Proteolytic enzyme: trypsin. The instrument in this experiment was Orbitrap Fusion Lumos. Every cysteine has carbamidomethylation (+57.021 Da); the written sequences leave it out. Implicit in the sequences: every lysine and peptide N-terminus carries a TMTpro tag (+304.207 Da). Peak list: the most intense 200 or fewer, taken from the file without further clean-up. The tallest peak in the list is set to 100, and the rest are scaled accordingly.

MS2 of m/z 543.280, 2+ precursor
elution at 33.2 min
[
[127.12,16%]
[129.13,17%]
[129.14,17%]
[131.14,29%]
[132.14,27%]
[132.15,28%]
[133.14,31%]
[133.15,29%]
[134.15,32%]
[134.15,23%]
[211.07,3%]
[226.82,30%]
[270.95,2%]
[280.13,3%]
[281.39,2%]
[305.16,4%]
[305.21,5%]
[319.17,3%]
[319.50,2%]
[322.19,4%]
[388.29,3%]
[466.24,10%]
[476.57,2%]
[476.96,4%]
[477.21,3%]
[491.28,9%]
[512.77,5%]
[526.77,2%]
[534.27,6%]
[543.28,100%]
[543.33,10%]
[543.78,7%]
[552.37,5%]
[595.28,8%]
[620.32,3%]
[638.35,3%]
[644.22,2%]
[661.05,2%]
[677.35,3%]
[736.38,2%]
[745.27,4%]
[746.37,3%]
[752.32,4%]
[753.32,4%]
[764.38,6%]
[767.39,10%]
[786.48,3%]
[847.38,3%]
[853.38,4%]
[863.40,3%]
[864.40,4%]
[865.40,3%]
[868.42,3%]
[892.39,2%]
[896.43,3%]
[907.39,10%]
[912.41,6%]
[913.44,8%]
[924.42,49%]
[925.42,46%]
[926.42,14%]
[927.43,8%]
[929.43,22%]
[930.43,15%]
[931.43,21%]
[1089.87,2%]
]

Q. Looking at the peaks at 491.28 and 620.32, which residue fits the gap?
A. The match is glutamate (E): gap 129.04, residue mass 129.04.

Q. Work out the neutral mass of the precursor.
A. A neutral mass of 1084.545 Da follows from (m/z − 1.00728) × 2.

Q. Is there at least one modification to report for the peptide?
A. Yes, this peptide has deamidation on Q2.

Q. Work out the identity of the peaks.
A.
y2 322.19
y4 466.24
y5 595.28
b2 491.28
b3 620.32
b4 677.35
b5 764.38
y2-NH3 305.16
b5-H2O 746.37
a5 736.38
parent-H2O 2+ 534.27
parent 2+ 543.28
whole tag 305.21
tag reporter 127.12
tag reporter 129.13
tag reporter 129.14
tag reporter 131.14
tag reporter 132.14
tag reporter 132.15
tag reporter 133.14
tag reporter 133.15
tag reporter 134.15
tag reporter 134.15
parent 2+ M+1 543.78

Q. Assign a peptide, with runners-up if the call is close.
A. GQ(deam)EGSFR
Confidence: 0.95